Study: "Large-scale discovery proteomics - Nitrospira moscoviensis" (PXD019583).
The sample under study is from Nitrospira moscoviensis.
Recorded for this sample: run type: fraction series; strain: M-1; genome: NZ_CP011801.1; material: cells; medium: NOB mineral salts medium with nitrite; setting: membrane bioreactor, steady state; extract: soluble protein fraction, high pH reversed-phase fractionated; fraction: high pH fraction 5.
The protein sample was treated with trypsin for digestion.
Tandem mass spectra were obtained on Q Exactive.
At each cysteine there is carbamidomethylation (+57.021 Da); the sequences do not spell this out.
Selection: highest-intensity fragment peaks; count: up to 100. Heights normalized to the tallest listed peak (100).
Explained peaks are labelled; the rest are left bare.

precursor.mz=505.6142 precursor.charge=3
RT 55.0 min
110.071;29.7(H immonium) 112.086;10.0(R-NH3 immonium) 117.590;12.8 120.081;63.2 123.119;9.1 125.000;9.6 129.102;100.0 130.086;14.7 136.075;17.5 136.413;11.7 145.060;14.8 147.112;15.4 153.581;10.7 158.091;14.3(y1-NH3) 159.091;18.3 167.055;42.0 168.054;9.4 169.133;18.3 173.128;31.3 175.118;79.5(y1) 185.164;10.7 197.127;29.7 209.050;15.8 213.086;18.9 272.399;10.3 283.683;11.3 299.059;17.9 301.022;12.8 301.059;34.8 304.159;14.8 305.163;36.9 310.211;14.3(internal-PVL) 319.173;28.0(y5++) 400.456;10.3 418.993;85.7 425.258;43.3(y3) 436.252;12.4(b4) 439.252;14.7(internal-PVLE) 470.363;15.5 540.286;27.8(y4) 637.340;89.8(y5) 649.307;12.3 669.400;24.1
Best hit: [-17.0265]-QKPVLESIPDIHR (90%)
Mods: cyclisation to pyroglutamate on the N-terminus
Formula: C68H111N19O20
Monoisotopic mass: 1513.8253 Da
Mass error: -3.0 ppm
Intensity explained: 32%
Bond coverage: 5 of 12
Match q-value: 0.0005
Source protein: Phosphoglucosamine mutase (glmM, A0A0K2GC66)
Organism: Nitrospira moscoviensis
Residues whose order the peaks leave open: Q1-V4, L5-I8, I11-H12